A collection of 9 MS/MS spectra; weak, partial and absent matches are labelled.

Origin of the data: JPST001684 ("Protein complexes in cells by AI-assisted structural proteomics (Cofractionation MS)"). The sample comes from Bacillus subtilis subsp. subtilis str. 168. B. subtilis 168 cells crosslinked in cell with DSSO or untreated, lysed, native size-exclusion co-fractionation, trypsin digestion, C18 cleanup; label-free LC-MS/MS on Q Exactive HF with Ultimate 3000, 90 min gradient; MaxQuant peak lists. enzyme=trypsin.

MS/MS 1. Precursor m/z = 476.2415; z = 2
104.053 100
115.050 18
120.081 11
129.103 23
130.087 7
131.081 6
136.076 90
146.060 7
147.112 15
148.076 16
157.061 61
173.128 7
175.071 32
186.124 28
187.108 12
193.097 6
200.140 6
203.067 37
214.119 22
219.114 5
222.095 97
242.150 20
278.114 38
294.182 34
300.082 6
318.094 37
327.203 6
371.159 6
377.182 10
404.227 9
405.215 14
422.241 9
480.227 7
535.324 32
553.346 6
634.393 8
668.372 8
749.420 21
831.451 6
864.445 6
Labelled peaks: y1 (147.11) | y2 (294.18) | y3 (422.24) | y4 (535.32) | y5 (634.39) | y6 (749.42) | y7 (864.45) | b2 (203.07) | b3 (318.09) | y1-H2O (129.10) | y1-NH3 (130.09) | y3-H2O (404.23) | y3-NH3 (405.22) | b3-H2O (300.08) | a2 (175.07) | imm F (120.08)
Peptide candidates:
1. SDDVLQFK: 0.99
Protein match: Coproheme decarboxylase (chdC, P39645); Location: 209-216

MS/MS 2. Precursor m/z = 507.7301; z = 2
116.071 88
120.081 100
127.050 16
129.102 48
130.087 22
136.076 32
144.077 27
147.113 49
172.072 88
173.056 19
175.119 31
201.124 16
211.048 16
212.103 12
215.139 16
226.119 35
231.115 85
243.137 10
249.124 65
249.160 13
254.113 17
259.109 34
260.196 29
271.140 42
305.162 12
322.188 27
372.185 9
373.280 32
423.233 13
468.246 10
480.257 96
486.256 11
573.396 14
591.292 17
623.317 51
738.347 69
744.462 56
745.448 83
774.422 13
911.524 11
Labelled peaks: y1 (175.12) | y2 (322.19) | y3 (423.23) | y4 (480.26) | y5 (623.32) | y6 (738.35) | y2-NH3 (305.16) | b2-H2O (259.11) | a2 (249.12) | imm F (120.08)
Peptide candidates:
1. EFDE(+14.02)GTFR: 0.85
Protein match: Protein YloV (yloV, O34751); Location: 256-263

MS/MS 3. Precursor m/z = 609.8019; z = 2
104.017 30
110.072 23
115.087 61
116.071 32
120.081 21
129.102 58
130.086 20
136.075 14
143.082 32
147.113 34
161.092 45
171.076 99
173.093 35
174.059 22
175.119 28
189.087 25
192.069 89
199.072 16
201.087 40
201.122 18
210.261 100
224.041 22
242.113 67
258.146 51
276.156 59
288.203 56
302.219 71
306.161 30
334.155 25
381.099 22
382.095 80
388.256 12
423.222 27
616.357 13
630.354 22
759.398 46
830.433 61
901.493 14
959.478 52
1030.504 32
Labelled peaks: nothing assigned
Peptide candidates: not identified

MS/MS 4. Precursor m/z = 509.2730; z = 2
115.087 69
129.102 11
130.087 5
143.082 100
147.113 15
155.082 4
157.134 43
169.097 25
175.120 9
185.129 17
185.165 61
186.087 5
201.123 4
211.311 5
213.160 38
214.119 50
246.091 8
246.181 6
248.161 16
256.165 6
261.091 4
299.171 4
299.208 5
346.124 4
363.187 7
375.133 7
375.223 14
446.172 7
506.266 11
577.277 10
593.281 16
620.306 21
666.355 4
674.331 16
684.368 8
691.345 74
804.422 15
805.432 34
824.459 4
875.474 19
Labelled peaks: nothing assigned
Peptide candidates: no reliable match

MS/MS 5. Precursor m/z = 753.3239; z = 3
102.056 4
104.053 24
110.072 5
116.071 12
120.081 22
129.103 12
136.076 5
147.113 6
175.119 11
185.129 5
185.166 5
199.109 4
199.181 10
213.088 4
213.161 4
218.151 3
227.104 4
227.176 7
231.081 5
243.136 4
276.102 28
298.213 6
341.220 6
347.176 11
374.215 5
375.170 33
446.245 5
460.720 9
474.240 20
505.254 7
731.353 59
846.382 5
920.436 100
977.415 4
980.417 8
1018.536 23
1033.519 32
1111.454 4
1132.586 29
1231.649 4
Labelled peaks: y1 (175.12) | y3 (374.22) | y4 (505.25) | y6 (731.35) | y7 (846.38) | y8 (977.42) | b3 (375.17) | a3 (347.18) | imm E (102.06) | imm M (104.05) | imm F (120.08)
Peptide candidates:
1. KMDENMEFLE(+14.02)MDPEMAQR: 0.15
2. KMDE(+14.02)NMEFLEMDPEMAQR: 0.10
3. KMDENME(+14.02)FLEMDPEMAQR: 0.10
Same sequence; the site is what is uncertain.

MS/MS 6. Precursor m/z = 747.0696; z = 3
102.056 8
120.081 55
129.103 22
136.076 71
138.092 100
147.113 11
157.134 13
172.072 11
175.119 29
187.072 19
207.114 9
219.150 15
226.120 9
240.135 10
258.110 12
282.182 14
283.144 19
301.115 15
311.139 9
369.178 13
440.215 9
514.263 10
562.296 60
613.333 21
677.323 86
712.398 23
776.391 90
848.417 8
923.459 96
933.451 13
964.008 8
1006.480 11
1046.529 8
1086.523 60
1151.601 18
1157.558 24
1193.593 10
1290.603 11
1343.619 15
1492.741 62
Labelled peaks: y1 (147.11) | y18 2+ (964.01) | y1-H2O (129.10) | b12-H2O (1151.60) | b15-H2O 2+ (776.39) | a2 (157.13) | imm E (102.06)
Peptide candidates:
1. ALQTSAELVQAGERDPE(+14.02)AVIK: 0.05
2. ALQTSAELVQAGE(+14.02)RDPEAVIK: 0.05
3. ALQTSAE(+14.02)LVQAGERDPEAVIK: 0.05
4. ALQTSAELVQAGER(+14.02)DPEAVIK: 0.05
Same sequence; the site is what is uncertain.

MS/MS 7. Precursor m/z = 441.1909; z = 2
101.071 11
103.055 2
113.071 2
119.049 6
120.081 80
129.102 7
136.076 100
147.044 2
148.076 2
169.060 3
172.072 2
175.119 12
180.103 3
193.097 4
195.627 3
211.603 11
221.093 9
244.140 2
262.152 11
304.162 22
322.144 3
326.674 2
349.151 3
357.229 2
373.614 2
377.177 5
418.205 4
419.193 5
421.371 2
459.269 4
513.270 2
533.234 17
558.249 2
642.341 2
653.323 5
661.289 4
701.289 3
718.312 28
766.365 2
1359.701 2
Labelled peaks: y1 (175.12) | y2 (304.16) | y3 (418.21) | y4 (533.23) | y5 (661.29) | y6 (718.31) | b2 (221.09) | b3 (349.15) | y5-H2O 2+ (322.14) | y6-NH3 (701.29) | a2 (193.10) | imm Q (101.07) | imm Y (136.08)
Peptide candidates:
1. YGQN(+0.98)NER: 0.50
2. YGQNN(+0.98)ER: 0.50
Same sequence; the site is what is uncertain.
Protein match: Small ribosomal subunit protein uS8 (rpsH, P12879); Location: 66-72

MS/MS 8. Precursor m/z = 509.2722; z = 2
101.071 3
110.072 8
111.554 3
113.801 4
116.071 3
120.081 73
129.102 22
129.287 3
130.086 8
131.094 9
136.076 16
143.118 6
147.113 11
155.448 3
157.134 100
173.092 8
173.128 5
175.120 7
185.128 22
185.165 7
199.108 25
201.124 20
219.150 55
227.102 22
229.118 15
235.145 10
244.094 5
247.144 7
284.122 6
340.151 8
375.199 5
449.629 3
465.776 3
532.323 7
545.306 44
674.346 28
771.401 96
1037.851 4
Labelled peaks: y1 (175.12) | y3 (375.20) | y5 (545.31) | y6 (674.35) | y7 (771.40) | b2 (247.14) | a2 (219.15) | int. PE-CO (199.11) | int. PE (227.10) | int. PEG (284.12) | imm F (120.08)
Peptide candidates:
1. FVPEGIE(+14.02)GR: 0.85
Protein match: Inosine-5'-monophosphate dehydrogenase (guaB, P21879); Location: 413-421

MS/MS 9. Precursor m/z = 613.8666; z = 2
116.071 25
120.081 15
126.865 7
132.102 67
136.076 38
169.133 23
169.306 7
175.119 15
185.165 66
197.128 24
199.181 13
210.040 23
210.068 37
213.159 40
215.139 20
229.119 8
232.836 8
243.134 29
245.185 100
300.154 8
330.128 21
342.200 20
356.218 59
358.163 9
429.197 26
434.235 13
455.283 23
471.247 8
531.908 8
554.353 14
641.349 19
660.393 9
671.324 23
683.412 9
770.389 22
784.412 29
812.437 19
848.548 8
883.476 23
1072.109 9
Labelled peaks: y1 (132.10) | y2 (245.19) | b2 (213.16) | b3 (356.22) | b4 (455.28) | b5 (554.35) | b7 (812.44) | b8 (883.48) | a2 (185.17) | int. VE(+14.02)-CO (215.14) | int. VE (229.12) | int. VE(+14.02) (243.13) | int. EAV (300.15) | int. EEA (330.13) | int. VE(+14.02)V (342.20) | int. VEEA (429.20) | int. E(+14.02)VVE (471.25)
Peptide candidates:
1. LVE(+14.02)VVEEAVII: 0.90
Protein match: Small ribosomal subunit protein uS17 (rpsQ, P12874); Location: 77-87